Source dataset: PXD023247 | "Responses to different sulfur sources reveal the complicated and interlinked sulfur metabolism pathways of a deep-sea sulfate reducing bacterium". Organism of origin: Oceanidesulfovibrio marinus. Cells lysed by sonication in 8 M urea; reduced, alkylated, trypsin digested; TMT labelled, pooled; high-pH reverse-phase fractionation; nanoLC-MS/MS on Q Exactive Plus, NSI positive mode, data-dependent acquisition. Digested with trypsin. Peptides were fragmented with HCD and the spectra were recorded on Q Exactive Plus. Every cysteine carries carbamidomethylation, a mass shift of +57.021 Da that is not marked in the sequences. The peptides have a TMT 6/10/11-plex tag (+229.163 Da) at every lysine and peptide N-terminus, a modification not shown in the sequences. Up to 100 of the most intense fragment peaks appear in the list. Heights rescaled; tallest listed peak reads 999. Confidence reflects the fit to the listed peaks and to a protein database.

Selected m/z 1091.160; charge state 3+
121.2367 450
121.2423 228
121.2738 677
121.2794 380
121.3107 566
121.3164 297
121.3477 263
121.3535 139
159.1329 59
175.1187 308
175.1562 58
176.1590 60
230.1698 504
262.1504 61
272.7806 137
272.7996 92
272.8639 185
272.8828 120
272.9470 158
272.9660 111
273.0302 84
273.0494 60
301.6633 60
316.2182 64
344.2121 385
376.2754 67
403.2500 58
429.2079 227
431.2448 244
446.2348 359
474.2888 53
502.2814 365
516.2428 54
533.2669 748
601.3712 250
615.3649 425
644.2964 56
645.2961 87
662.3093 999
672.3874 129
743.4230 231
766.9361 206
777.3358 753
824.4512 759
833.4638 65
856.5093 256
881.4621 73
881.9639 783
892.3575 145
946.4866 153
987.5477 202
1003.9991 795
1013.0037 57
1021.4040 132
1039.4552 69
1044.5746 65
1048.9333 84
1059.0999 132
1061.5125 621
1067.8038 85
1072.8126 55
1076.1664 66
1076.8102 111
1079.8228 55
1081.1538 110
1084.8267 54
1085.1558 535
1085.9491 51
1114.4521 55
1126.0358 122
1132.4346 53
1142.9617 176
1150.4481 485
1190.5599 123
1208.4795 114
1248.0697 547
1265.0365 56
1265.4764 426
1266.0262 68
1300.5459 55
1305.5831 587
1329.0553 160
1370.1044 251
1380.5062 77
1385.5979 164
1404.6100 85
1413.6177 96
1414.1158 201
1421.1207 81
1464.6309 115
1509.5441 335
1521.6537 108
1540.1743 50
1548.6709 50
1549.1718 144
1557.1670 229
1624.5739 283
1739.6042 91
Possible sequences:
* NSALGALMGMKDDEDDEEDDESPSSR, very strong
Calculated monoisotopic mass: 3270.4546 Da | Matched intensity: 72% | Bond coverage: 24 of 25 | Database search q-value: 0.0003 | From protein: Uncharacterized protein (DQK91_08250, A0A6P1ZKW6) | Species: Oceanidesulfovibrio marinus | Measured neutral mass: 3270.458 Da
Peaks accounted for:
y1 175.1187
cleaved tag 230.1698
y2 262.1504
a1 316.2182
b1 344.2121
a2 403.2500
y4-17 429.2079
b2 431.2448
y4 446.2348
a3 474.2888
b3 502.2814
y5-17 516.2428
y5 533.2669
b4 615.3649
y6-18 644.2964
y6 662.3093
b5 672.3874
b6 743.4230
b11^2 766.9361
y7 777.3358
b12^2 824.4512
b7 856.5093
b13^2 881.9639
y8 892.3575
b14^2 946.4866
b8 987.5477
b15^2 1003.9991
y9 1021.4040
b9 1044.5746
y16^2 1048.9333
b16^2 1061.5125
p-18^3 1085.1558
y17^2 1114.4521
b17^2 1126.0358
y10-18 1132.4346
y18^2 1142.9617
y10 1150.4481
b18^2 1190.5599
y19^2 1208.4795
b19^2 1248.0697
y11 1265.4764
y21^2 1300.5459
b20^2 1305.5831
y22^2 1329.0553
b21^2 1370.1044
y12 1380.5062
y23^2 1385.5979
b22-18^2 1404.6100
b22^2 1413.6177
b22^2 13C 1414.1158
y24^2 1421.1207
y25^2 1464.6309
y13 1509.5441
b25-18^2 1540.1743
b25^2 1549.1718
y14 1624.5739
y15 1739.6042